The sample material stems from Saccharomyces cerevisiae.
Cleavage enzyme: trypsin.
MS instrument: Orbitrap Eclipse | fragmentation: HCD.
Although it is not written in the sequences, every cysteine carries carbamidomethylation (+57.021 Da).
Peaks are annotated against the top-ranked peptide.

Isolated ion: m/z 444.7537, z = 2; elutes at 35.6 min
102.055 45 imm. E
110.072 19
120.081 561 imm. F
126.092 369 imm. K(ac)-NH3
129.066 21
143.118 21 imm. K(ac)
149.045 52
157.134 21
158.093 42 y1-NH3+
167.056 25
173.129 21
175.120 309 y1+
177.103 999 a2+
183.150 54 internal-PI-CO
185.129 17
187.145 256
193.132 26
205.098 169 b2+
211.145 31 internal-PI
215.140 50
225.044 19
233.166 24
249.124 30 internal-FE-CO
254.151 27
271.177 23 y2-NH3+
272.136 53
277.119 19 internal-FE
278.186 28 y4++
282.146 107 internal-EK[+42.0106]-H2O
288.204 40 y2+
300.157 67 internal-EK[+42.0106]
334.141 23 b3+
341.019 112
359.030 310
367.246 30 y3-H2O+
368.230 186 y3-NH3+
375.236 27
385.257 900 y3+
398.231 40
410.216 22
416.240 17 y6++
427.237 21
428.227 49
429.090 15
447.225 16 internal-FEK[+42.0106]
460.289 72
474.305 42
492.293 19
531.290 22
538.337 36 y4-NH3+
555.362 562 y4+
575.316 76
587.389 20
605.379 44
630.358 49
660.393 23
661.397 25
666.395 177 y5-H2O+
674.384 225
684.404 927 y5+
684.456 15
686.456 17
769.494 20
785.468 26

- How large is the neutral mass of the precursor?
  887.493 Da, calculated as (m/z − 1.00728) × 2.

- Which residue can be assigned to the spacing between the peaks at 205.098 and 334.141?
  A difference of 129.043 is observed; it matches glutamate (E), residue mass 129.043.

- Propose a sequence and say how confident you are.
  GFEK[+42.0106]PIR
Assignment confidence: very strong, 99%

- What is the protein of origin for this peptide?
  Imidazole glycerol phosphate synthase hisHF (HIS7, P33734), residues 64 to 70.

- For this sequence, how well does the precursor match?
  The computed m/z is 444.7505; the error is therefore +7.1 ppm.

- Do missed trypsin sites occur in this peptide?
  No missed sites.